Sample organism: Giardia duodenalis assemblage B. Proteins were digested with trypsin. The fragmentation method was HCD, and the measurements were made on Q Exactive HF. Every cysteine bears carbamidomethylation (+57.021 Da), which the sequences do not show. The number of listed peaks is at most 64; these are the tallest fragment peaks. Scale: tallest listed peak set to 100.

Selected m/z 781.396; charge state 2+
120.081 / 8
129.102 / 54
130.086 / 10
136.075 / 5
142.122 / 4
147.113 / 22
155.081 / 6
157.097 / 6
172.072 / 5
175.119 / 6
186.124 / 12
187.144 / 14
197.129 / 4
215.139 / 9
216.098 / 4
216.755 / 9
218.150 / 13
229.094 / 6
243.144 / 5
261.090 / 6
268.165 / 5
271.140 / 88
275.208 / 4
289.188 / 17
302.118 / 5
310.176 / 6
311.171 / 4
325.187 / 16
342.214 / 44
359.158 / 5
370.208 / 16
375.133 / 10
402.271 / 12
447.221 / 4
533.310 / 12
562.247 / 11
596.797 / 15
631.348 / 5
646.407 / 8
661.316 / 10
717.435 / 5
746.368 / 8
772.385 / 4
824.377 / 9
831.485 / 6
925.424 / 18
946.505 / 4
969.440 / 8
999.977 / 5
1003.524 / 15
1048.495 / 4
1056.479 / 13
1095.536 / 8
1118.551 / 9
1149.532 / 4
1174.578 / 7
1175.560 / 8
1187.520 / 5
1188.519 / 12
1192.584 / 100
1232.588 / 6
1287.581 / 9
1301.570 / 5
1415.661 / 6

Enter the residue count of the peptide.
It has 15 residues.

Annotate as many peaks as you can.
147.11 (y1 +K); 447.22 (y4 +ENG); 562.25 (y5 +D); 661.32 (y6 +V); 824.38 (y7 +Y); 925.42 (y8 +T); 1095.54 (y10 +GI); 1192.58 (y11 +P); 596.80 (y11++); 157.10 (b2 +VG); 271.14 (b3 +N); 370.21 (b4 +V); 130.09 (y1-NH3); 186.12 (y2-H2O); 1174.58 (y11-H2O); 1175.56 (y11-NH3); 129.10 (a2); 243.14 (a3); 342.21 (a4); 772.39 (p-H2O++); 155.08 (internal PG); 172.07 (internal GN); 187.14 (internal IT-CO); 197.13 (internal VP); 215.14 (internal IT); 268.17 (internal PGI); 311.17 (internal NVP); 631.35 (internal PGITYV); 136.08 (imm Y)

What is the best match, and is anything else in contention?
VGNVPGITYVDENGK [99%]
Another precursor seems to contribute: MENMSSNMDIAYR, charge 2, m/z 781.33; its peaks: 175.12 (y1); 261.09 (b2); 375.13 (b3); 969.44 (y8); 1056.48 (y9); 1187.52 (y10); 1301.57 (y11)